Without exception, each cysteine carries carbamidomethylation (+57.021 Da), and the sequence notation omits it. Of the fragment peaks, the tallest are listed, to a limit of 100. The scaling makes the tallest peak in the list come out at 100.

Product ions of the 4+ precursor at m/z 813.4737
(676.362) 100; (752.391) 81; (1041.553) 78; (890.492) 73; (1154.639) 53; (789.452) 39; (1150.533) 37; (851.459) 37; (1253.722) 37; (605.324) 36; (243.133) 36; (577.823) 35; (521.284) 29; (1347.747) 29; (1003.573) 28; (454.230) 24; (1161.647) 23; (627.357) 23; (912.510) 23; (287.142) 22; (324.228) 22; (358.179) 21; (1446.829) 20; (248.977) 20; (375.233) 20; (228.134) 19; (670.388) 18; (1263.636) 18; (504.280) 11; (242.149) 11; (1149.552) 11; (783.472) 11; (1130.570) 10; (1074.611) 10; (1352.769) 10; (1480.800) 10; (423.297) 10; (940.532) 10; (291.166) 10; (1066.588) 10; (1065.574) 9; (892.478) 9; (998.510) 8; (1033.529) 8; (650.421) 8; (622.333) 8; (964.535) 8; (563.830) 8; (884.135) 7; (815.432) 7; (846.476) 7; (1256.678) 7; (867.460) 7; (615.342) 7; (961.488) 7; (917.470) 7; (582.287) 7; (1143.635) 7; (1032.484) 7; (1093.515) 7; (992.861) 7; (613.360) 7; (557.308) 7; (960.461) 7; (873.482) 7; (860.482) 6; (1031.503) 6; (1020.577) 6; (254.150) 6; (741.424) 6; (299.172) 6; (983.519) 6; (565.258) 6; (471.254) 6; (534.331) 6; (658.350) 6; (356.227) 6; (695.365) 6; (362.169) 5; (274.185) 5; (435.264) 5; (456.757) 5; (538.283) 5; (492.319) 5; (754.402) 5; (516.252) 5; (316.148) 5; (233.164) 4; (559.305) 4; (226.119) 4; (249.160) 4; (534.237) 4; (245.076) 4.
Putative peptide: KGGISNILEELVVQPLLVSVSALTLATETVR as its M+1 isotope, 0.90
Mods: none | Chemical formula: C145H253N37O46 | Explained intensity: 58% | Precursor neutral mass: 3249.866 Da (M+1 peak) | Residues the ladder does not order: K1-I4, S5-N6, Q14-L17, S19-V20, V30-R31
Ions assigned:
ion	m/z
b3-NH3	226.12
int. NI	228.13
int. LE	243.13
y2	274.19
int. PLL	324.23
b4	356.23
y3	375.23
int. PLLV	423.30
b9 2+	456.76
y4	504.28
b10 2+	521.28
b6	557.31
b11 2+	577.82
y5	605.32
b12 2+	627.36
y6-H2O	658.35
b7	670.39
y6	676.36
b8	783.47
y7	789.45
y8	890.49
b9	912.51
y18-H2O 2+	940.53
y9	1003.57
b10	1041.55
y10	1074.61
y11-H2O	1143.64
b11	1154.64
y11	1161.65
b12	1253.72
y13	1347.75
b13	1352.77
y14	1446.83

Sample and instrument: Material from Homo sapiens was analysed. The sample: material: lung tissue; clinical group: lung adenocarcinoma tumor; method: nanoLC-MS/MS, Q Exactive Plus, data-dependent, label-free. Protein cleavage by trypsin. Dissociation method: HCD.